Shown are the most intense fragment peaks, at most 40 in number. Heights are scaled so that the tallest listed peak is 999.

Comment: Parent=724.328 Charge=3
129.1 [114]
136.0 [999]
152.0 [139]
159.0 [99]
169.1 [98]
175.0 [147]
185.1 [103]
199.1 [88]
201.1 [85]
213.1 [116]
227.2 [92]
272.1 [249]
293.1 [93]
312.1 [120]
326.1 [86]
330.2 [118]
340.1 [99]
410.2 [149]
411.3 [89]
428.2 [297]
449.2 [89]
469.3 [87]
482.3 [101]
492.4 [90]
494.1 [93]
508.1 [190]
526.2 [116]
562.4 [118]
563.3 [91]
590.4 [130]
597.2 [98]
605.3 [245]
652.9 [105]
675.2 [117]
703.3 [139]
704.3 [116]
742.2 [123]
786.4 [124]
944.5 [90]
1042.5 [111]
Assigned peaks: no assignments
Candidate sequences: unknown
Neutral mass: 2169.962 Da

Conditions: Sampled organism(s): Mus musculus. Source instrument: Orbitrap Fusion Lumos. Low-resolution MS/MS; allow 0.5 m/z on fragment masses.